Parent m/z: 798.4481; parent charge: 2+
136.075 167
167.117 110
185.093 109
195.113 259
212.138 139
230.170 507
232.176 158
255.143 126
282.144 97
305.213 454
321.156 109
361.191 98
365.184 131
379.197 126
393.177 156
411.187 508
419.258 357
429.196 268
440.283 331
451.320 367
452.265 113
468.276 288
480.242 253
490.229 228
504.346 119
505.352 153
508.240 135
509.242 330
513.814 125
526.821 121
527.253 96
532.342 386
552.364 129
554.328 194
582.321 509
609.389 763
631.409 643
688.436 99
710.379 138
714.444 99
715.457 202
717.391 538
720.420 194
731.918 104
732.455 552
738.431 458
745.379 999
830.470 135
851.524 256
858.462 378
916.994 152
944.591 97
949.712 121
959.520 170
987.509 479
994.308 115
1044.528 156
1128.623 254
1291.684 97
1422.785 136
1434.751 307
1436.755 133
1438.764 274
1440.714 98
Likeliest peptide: [TMTpro]-YNYIEGTK[TMTpro] - very high, 99%
Formula: C61[13C]14H116N12[15N]4O21 | Precursor mass error: -2.2 ppm | Matched intensity: 45% | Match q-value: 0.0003 | Source protein: Cytosolic non-specific dipeptidase (CNDP2, Q96KP4) | Location: 454-461
Fragment matches:
136.075: imm Y
305.213: intact tag
440.283: a(1)
451.320: y(1)
468.276: b(1)
552.364: y(2)
554.328: a(2)
582.321: b(2)
609.389: y(3)
717.391: a(3)
720.420: y(4)-H2O
738.431: y(4)
745.379: b(3)
830.470: a(4)
851.524: y(5)
858.462: b(4)
959.520: a(5)
987.509: b(5)
1044.528: b(6)
1128.623: y(7)

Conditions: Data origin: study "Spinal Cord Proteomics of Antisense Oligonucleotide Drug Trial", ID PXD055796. The specimen is from Homo sapiens. Post-mortem spinal cord tissue from C9orf72 ALS patients treated with the antisense oligonucleotide BIIB078, untreated C9orf72 ALS cases and controls was profiled by global proteomics to assess target engagement and proteome changes. Samples were TMT-multiplexed in two batches, each fractionated offline by high-pH reversed-phase chromatography. The sample: run type: fraction series; material: spinal cord tissue; extract: high-pH reversed-phase peptide fraction; fraction: 87. The protease here was trypsin. Tandem mass spectra were obtained on Orbitrap Astral by means of HCD fragmentation.